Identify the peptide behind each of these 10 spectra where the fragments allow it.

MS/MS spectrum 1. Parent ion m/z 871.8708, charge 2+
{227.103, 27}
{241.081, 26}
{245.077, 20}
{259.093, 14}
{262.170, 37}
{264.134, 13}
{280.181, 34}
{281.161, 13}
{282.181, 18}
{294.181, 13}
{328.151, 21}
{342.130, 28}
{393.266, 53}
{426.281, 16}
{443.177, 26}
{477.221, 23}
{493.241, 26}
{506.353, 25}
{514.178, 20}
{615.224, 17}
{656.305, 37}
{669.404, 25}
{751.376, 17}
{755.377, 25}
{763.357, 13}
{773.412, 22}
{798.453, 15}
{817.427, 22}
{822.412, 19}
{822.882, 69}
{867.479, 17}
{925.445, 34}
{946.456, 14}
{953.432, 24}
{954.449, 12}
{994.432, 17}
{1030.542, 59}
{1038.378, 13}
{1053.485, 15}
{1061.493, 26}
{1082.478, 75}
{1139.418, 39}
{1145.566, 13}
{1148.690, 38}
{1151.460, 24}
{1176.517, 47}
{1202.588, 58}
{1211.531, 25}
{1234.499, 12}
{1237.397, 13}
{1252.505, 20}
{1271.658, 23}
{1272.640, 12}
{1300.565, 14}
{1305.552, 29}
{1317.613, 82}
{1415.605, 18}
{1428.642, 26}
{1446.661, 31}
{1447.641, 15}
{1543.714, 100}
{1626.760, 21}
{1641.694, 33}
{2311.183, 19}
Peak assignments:
| m/z | ion |
|---|---|
| 280.181 | y2 +EK[+4.0251] |
| 393.266 | y3 +I |
| 506.353 | y4 +I |
| 798.453 | y6 +YE |
| 1300.565 | y10 |
| 1415.605 | y11 +D |
| 1641.694 | y13 +PE |
| 328.151 | b3 +TPE |
| 443.177 | b4 +D |
| 615.224 | b6 +GD |
| 1237.397 | b10 |
| 262.170 | y2-H2O |
| 867.479 | y7-H3PO4 |
| 1030.542 | y8-H3PO4 |
| 1145.566 | y9-H3PO4 |
| 1202.588 | y10-H3PO4 |
| 1317.613 | y11-H3PO4 |
| 1446.661 | y12-H3PO4 |
| 1543.714 | y13-H3PO4 |
| 1139.418 | b10-H3PO4 |
| 1252.505 | b11-H3PO4 |
| 822.882 | p-H3PO4++ |
| 227.103 | int(PE) |
| 245.077 | int(ED) |
| 342.130 | int(PED) |
| 514.178 | int(PEDGD) |
Putative IDs: {"TPEDGDYS[+79.9663]YEIIEK[+4.0251]": "99%"}
Bonds covered: 8 of 13 | Protein match: Microtubule-associated protein 1B (MAP1B, P46821) | Stretches of unproven order: P2-E3, G5-D6, Y7-S8, Y9-E10, E13-K14

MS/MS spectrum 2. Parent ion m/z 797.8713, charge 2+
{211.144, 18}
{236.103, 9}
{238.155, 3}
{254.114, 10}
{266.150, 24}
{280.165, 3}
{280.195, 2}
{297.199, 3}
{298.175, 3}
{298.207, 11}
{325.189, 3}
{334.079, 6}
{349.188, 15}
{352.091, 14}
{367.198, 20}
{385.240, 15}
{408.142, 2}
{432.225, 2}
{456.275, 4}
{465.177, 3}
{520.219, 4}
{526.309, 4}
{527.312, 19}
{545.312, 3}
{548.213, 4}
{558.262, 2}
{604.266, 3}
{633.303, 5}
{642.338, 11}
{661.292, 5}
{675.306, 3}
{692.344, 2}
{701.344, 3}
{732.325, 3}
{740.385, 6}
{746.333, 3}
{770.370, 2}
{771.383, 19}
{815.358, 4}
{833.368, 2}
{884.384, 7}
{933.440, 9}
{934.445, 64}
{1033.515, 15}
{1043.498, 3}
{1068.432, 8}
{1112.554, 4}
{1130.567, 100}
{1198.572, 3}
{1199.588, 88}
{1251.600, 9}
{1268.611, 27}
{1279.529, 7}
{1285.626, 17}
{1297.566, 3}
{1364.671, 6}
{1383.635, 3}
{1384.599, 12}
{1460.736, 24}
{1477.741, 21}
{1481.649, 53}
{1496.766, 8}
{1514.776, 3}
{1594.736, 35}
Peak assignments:
| m/z | ion |
|---|---|
| 298.207 | y2 +FK[+4.0251] |
| 385.240 | y3 +S |
| 456.275 | y4 +A |
| 527.312 | y5 +A |
| 642.338 | y6 +D |
| 771.383 | y7 +E |
| 934.445 | y8 +Y |
| 1033.515 | y9 +V |
| 1130.567 | y10 +P |
| 1297.566 | y11 +S[+79.9663] |
| 1384.599 | y12 +S |
| 1481.649 | y13 +P |
| 211.144 | b2 +LP |
| 298.175 | b3 +S |
| 465.177 | b4 +S[+79.9663] |
| 661.292 | b6 +PV |
| 1068.432 | b9 +YED |
| 280.195 | y2-H2O |
| 1112.554 | y10-H2O |
| 1199.588 | y11-H3PO4 |
| 692.344 | y13-H3PO4++ |
| 732.325 | y13-H2O++ |
| 280.165 | b3-H2O |
| 367.198 | b4-H3PO4 |
| 1279.529 | b12-H2O |
| 633.303 | a6 |
| 1594.736 | p |
| 334.079 | int(PSS[+79.9663]-H2O) |
| 352.091 | int(PSS[+79.9663]) |
| 408.142 | int(YED) |
| 548.213 | int(PSS[+79.9663]PV) |
| 604.266 | int(PVYED) |
Putative IDs: {"LPSS[+79.9663]PVYEDAASFK[+4.0251]": "99%"}
Bonds covered: 12 of 13 | Protein match: Src substrate cortactin (CTTN, Q14247) | Stretches of unproven order: F13-K14

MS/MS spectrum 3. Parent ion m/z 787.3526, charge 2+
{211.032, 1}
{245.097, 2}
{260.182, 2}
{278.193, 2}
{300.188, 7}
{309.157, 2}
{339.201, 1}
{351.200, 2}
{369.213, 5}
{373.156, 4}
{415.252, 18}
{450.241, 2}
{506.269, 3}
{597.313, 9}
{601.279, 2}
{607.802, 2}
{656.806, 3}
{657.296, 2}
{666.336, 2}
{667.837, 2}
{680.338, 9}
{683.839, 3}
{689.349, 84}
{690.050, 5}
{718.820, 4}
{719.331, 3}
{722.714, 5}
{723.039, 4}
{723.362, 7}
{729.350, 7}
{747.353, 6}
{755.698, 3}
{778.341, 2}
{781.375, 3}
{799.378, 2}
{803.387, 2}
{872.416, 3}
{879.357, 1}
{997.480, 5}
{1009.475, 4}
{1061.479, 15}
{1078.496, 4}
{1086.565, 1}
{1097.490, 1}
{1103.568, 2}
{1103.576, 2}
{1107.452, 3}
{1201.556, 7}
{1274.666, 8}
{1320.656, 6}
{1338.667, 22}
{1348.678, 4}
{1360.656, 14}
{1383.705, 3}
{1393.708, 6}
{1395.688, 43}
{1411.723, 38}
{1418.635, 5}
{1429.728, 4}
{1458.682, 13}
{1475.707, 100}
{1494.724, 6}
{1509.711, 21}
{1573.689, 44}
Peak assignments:
| m/z | ion |
|---|---|
| 415.252 | y3 +PR[+6.0201]H |
| 1201.556 | y10 |
| 601.279 | y10++ |
| 245.097 | b2 +M[+15.9949]P |
| 373.156 | b3 +Q |
| 1418.635 | b12 |
| 300.188 | y2-H2O |
| 1103.576 | y10-H3PO4 |
| 309.157 | b3-CH4SO |
| 1061.479 | b10-H3PO4 |
| 1320.656 | b12-H3PO4 |
Putative IDs: {"M[+15.9949]PQPSSGR[+6.0201]ES[+79.9663]PR[+6.0201]H": "55%"}

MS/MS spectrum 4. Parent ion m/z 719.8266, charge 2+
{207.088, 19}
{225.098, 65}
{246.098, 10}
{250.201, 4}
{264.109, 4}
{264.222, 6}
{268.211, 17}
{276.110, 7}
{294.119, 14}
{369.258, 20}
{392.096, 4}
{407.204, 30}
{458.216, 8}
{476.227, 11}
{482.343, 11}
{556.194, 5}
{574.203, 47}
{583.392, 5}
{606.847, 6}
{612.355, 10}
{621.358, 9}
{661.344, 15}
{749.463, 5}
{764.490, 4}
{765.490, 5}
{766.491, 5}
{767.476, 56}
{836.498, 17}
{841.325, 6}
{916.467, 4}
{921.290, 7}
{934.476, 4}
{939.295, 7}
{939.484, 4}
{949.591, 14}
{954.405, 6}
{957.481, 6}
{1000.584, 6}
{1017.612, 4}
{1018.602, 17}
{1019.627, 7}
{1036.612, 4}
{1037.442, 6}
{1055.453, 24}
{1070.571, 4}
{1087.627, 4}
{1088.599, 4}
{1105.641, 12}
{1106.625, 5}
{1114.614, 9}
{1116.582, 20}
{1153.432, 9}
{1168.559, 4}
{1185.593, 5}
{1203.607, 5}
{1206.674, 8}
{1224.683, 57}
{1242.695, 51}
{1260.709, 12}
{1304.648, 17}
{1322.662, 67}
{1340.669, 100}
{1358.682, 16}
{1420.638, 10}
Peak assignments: no assignments
Putative IDs: unidentified

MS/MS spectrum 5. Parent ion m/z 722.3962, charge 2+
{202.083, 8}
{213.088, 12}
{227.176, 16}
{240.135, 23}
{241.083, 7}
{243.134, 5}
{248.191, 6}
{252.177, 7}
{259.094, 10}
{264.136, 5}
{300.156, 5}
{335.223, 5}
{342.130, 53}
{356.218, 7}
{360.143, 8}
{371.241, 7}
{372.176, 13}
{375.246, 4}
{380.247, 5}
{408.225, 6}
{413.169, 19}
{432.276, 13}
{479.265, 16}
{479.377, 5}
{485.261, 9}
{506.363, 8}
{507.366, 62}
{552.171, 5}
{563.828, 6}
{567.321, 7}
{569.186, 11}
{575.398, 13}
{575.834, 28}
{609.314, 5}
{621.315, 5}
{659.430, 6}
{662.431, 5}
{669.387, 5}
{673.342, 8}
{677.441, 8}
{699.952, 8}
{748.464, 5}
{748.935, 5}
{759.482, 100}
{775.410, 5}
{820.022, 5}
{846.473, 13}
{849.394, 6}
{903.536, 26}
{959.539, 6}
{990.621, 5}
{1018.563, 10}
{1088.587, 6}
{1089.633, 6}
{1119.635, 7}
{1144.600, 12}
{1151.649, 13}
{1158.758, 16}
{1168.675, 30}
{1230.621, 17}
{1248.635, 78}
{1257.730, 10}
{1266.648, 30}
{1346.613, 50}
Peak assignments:
| m/z | ion |
|---|---|
| 507.366 | y4 |
| 775.410 | y6 +ST[+79.9663] |
| 959.539 | y8 +LA |
| 1088.587 | y9 +E |
| 609.314 | y10++ +E |
| 227.176 | b2 +LL |
| 356.218 | b3 +E |
| 485.261 | b4 +E |
| 669.387 | b6 +LA |
| 677.441 | y6-H3PO4 |
| 748.464 | y7-H3PO4 |
| 1119.635 | y10-H3PO4 |
Putative IDs: {"LLEELAST[+79.9663]PPR[+6.0201]K[+4.0251]": "75%", "LLEELAS[+79.9663]TPPR[+6.0201]K[+4.0251]": "20%"}
Localization is not certain.
Protein match: Ubiquitin carboxyl-terminal hydrolase 49 (USP49, Q70CQ1)

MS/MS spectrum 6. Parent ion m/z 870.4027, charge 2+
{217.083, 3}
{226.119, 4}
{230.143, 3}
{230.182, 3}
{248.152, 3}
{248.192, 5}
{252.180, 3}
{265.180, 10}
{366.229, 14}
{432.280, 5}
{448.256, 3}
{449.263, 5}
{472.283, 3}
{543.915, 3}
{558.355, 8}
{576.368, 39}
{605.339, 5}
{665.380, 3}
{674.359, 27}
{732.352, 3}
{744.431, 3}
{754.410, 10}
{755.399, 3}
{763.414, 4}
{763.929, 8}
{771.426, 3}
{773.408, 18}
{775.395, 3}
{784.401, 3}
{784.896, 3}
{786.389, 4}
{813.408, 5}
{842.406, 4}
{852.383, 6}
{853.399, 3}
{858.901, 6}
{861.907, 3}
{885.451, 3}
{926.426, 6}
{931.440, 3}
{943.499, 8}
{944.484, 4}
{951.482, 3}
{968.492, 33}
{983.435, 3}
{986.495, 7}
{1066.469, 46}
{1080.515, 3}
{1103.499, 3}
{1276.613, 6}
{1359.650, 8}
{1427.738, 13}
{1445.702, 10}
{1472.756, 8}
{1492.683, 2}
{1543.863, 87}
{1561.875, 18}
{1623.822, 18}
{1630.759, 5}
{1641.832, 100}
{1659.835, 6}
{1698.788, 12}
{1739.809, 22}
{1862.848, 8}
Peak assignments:
| m/z | ion |
|---|---|
| 265.180 | y2 +NK[+4.0251] |
| 366.229 | y3 +T |
| 576.368 | y5 +PL |
| 968.492 | y9 |
| 605.339 | b5 |
| 926.426 | b8 +S[+79.9663]PG |
| 983.435 | b9 +G |
| 248.152 | y2-NH3 |
| 558.355 | y5-H2O |
| 853.399 | y8-H2O |
| 1427.738 | y13-H3PO4 |
| 674.359 | b6-H3PO4 |
| 771.426 | b7-H3PO4 |
| 885.451 | b9-H3PO4 |
| 1066.469 | b10-H3PO4 |
| 1276.613 | b12-H3PO4 |
| 861.907 | p-NH3++ |
| 1739.809 | p |
Putative IDs: {"VDVER[+6.0201]S[+79.9663]PGGT[+79.9663]PLTNK[+4.0251]": "99%"}
Bonds covered: 7 of 14 | Protein match: Proline-rich protein 11 (PRR11, Q96HE9) | Stretches of unproven order: V1-R5, P7-G8, P11-L12, N14-K15

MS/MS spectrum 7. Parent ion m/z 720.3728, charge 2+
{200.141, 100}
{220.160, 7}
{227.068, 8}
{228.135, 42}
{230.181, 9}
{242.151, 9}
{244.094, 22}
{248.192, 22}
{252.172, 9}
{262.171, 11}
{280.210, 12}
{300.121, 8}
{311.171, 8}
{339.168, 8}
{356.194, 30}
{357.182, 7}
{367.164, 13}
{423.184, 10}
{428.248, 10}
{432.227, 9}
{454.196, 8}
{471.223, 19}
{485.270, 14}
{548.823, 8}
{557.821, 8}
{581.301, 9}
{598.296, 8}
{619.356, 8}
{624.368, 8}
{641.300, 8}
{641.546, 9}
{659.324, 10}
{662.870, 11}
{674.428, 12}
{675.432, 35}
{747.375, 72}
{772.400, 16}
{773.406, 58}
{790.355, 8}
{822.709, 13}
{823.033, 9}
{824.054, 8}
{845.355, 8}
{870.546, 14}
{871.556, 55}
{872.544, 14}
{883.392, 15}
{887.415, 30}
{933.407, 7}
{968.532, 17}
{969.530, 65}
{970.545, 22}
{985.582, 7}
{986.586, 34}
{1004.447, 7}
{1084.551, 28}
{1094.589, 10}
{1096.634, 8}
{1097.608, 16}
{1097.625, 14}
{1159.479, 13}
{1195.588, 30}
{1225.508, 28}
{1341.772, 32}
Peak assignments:
| m/z | ion |
|---|---|
| 248.192 | y2 +PK[+4.0251] |
| 773.406 | y6 |
| 969.530 | y8 +PV |
| 485.270 | y8++ |
| 1084.551 | y9 +D |
| 228.135 | b2 +NL |
| 356.194 | b3 +Q |
| 471.223 | b4 +D |
| 230.181 | y2-H2O |
| 659.324 | y5-NH3 |
| 675.432 | y6-H3PO4 |
| 871.556 | y8-H3PO4 |
| 986.586 | y9-H3PO4 |
| 1195.588 | y10-NH3 |
| 557.821 | y10-H3PO4++ |
| 598.296 | y10-NH3++ |
| 339.168 | b3-NH3 |
| 454.196 | b4-NH3 |
| 747.375 | b7-NH3 |
| 1094.589 | b10-H3PO4 |
| 200.141 | a2 |
| 242.151 | int(LQ) |
| 244.094 | int(QD) |
| 262.171 | int(K[+4.0251]E) |
Putative IDs: {"NLQDPVPK[+4.0251]ES[+79.9663]PK[+4.0251]": "85%"}
Bonds covered: 5 of 11 | Protein match: Centromere-associated protein E (CENPE, Q02224) | Stretches of unproven order: N1-L2, P5-V6, P7-S10, P11-K12

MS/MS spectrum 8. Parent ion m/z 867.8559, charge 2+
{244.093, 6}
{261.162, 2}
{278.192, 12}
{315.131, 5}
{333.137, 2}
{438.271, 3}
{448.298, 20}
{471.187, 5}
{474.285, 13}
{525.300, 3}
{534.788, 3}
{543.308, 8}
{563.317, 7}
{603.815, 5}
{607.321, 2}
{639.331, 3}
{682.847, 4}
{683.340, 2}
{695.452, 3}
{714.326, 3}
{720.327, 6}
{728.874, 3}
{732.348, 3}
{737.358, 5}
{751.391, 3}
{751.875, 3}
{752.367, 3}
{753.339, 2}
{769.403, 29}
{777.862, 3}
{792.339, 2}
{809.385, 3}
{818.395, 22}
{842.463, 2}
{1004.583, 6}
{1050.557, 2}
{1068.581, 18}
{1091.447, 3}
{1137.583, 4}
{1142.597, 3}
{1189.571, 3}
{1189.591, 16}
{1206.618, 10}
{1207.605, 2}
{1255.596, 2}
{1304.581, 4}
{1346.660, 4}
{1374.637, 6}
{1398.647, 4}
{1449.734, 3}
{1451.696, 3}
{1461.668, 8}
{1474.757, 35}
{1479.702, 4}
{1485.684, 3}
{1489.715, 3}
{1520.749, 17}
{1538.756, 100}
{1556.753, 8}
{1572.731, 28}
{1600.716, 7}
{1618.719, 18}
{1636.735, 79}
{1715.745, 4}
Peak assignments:
| m/z | ion |
|---|---|
| 278.192 | y2 +PR[+6.0201] |
| 448.298 | y4 +GL |
| 563.317 | y5 +D |
| 695.452 | y6 +K[+4.0251] |
| 842.463 | y7 +M[+15.9949] |
| 1068.581 | y9 +PE |
| 534.788 | y9++ |
| 333.137 | b4 |
| 261.162 | y2-NH3 |
| 1050.557 | y9-H2O |
| 1137.583 | y10-H3PO4 |
| 1304.581 | y11-H3PO4 |
| 244.093 | b3-H2O |
| 315.131 | b4-H2O |
Putative IDs: {"SSSAS[+79.9663]S[+79.9663]PEM[+15.9949]K[+4.0251]DGLPR[+6.0201]": "75%", "SSS[+79.9663]ASS[+79.9663]PEM[+15.9949]K[+4.0251]DGLPR[+6.0201]": "10%", "S[+79.9663]SSASS[+79.9663]PEM[+15.9949]K[+4.0251]DGLPR[+6.0201]": "5%"}
Localization is not certain.
Protein match: Serine/arginine repetitive matrix protein 2 (SRRM2, Q9UQ35)

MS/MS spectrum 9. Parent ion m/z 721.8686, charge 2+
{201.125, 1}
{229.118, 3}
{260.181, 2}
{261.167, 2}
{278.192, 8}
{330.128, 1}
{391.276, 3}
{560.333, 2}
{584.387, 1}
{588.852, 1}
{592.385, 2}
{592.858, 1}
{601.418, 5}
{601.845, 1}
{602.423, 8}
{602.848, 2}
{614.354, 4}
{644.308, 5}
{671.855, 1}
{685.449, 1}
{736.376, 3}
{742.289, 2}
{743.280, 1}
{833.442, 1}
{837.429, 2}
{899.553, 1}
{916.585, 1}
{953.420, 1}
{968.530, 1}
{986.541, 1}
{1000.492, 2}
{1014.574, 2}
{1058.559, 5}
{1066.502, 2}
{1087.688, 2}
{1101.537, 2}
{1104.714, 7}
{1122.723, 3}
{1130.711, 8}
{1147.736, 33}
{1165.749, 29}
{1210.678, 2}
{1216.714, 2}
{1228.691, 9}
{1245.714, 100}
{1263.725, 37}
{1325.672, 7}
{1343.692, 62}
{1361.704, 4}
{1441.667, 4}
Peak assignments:
| m/z | ion |
|---|---|
| 736.376 | y7 |
| 837.429 | y8 +T |
| 1000.492 | y9 +Y |
| 1101.537 | y10 +T |
| 229.118 | b2 +VE |
| 1325.672 | y12-H2O |
| 201.125 | a2 |
Putative IDs: {"VEITYTPSDGTQK[+4.0251]": "65%"}

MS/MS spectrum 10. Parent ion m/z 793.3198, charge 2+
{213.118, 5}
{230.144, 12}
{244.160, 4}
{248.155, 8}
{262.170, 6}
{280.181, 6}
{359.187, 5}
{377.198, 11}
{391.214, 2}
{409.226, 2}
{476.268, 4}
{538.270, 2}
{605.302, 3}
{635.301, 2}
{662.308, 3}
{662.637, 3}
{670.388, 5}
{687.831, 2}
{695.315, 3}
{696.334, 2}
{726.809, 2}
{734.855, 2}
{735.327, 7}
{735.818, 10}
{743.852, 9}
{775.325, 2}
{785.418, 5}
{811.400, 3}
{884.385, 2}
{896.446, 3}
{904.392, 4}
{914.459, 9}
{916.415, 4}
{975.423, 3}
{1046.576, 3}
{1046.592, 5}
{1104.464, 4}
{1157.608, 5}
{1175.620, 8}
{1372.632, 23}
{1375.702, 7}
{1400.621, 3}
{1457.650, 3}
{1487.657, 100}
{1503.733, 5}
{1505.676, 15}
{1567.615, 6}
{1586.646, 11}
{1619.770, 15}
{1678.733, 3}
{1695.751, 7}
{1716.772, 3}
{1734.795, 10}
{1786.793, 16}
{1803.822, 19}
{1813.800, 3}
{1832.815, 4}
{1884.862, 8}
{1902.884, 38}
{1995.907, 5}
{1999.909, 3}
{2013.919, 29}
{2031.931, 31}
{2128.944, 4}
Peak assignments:
| m/z | ion |
|---|---|
| 605.302 | y5 |
| 735.818 | y13++ |
| 1372.632 | y13-H3PO4 |
| 726.809 | y13-H2O++ |
Putative IDs: {"DGYGGSR[+6.0201]DS[+79.9663]YSSSR[+6.0201]": "20%", "DGYGGS[+79.9663]R[+6.0201]DSYSSSR[+6.0201]": "15%"}
Localization is not certain.

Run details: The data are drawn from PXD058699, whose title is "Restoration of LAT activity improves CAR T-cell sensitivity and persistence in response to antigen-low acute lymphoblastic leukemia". Sample source (organism): Homo sapiens. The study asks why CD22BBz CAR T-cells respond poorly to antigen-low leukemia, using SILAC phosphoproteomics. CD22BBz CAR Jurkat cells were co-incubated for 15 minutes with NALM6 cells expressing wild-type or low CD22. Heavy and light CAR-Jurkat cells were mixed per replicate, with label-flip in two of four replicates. For digestion, trypsin was used. Acquisition instrument: Q Exactive HF-X. Fragments with a clear isotope pattern were recalculated as singly charged ions.